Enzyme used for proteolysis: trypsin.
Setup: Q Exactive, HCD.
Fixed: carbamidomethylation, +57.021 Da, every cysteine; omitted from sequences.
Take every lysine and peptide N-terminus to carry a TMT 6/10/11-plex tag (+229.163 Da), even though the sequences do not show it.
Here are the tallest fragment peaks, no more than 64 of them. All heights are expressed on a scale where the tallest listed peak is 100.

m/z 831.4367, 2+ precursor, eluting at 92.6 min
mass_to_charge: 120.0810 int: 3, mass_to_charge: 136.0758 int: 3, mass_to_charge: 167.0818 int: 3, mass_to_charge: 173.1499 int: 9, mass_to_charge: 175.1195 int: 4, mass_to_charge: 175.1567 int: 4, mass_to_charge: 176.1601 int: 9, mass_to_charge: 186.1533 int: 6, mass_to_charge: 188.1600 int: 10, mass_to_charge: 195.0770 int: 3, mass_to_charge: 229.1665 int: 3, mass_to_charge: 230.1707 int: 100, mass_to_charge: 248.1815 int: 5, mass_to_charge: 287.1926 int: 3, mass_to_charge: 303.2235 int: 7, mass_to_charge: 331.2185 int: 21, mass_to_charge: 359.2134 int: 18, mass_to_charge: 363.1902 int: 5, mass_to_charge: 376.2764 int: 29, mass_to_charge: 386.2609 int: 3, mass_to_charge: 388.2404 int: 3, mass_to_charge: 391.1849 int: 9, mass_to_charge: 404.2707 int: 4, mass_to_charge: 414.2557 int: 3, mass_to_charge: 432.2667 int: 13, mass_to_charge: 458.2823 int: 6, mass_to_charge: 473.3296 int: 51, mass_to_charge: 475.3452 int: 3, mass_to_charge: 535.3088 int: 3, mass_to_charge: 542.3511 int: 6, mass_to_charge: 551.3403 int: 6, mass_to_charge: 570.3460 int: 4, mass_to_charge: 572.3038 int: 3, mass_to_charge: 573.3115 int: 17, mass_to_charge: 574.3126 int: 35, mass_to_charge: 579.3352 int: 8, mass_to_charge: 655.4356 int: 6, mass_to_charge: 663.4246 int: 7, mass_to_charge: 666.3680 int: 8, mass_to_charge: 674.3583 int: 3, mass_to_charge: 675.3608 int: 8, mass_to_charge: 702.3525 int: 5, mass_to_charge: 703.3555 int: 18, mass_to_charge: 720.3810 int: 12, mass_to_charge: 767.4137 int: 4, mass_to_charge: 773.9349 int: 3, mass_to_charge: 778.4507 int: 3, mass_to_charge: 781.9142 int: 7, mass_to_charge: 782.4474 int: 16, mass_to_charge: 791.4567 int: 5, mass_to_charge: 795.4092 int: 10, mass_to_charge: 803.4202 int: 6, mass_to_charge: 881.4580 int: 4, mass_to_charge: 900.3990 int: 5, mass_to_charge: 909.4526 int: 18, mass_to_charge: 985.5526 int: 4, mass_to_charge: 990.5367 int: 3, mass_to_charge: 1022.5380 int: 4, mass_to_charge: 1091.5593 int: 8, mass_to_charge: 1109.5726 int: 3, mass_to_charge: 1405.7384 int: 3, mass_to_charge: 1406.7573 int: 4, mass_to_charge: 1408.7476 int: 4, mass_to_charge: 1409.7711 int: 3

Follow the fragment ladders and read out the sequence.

With a charge of 2+, the precursor at m/z 831.4367 amounts to 1660.859 Da as a neutral molecule.

b series, reading in from the N-terminus, initial value a proton (1.007):
b1 331.2185: +330.2112 = T with the terminal +229.16
b2 432.2667: +101.0482 = T
b3 579.3352: +147.0685 = F
b4 666.3680: +87.0328 = S
b5 795.4092: +129.0412 = E
b6 909.4526: +114.0434 = N
b7 1022.5380: +113.0854 = L/I
Between the last b ion and the whole peptide (MH+ - H2O): 621.32 = a stretch of undetermined residues

These steps get as far as TTFSENL[gap 621.32], leaving the gaps open. Read L as L or I.

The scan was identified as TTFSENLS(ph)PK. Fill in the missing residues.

Gap 621.32 -> S(ph)PK(tmt) (621.309)
Whole peptide: calculated 1660.848 Da, measured 1660.859.

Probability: 99%
Interpreted peaks:
ion	m/z
F immonium	120.08
cleaved tag	230.17
a1+	303.22
b1+	331.22
y1+	376.28
a2+	404.27
b2-H2O+	414.26
b2+	432.27
y2+	473.33
y3-H3PO4+	542.35
a3+	551.34
b3+	579.34
y4-H3PO4+	655.44
b4+	666.37
a5+	767.41
prec-H3PO4++	782.45
b5+	795.41
a6+	881.46
b6+	909.45
y7-H3PO4+	985.55
b7+	1022.54
b8-H3PO4+	1091.56